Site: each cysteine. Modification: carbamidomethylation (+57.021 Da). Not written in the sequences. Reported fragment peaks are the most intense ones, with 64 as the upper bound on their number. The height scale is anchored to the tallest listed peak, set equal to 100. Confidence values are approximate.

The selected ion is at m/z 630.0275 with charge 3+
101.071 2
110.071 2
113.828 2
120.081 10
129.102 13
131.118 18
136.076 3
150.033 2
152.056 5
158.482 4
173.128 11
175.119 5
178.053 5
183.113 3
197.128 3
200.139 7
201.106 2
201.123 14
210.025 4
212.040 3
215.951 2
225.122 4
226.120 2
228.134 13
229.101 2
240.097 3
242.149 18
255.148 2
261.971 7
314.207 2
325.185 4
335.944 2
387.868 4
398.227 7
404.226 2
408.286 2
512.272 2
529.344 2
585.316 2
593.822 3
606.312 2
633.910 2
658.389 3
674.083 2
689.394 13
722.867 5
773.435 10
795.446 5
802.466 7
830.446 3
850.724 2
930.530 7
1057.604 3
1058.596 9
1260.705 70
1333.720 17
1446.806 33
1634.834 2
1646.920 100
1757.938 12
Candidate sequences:
  LQTVLFQQQLGTLRDK (99%)
PTMs: none
Cleavages seen: 9 of 15
Species: Escherichia coli
Precursor neutral mass: 1887.061 Da
Fragment matches:
- immonium Q, 101.071
- immonium F, 120.081
- y1-H2O, 129.102
- int(TV-CO), 173.128
- int(TV-H2O), 183.113
- int(TV), 201.123
- b2-NH3, 225.122
- b2, 242.149
- int(TVL), 314.207
- b3-H2O, 325.185
- y10-NH3++, 585.316
- y10++, 593.822
- y6, 689.394
- y13++, 773.435
- y7, 802.466
- y8, 930.530
- y9, 1058.596
- y11, 1333.720
- y12, 1446.806
- y14, 1646.920
- y15-NH3, 1757.938

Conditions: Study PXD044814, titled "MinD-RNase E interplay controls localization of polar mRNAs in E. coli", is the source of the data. Sample source (organism): Escherichia coli. Recorded for this sample: strain: chi1488 (minicell-producing); material: minicells (cell poles); extract: anti-GFP pull-down of MS2-GFP-bound RNA, on-bead tryptic digest. Proteins were proteolysed with trypsin. Run on Q Exactive Plus. Fragment peaks have been charge-reduced to 1+ wherever their charge could be determined.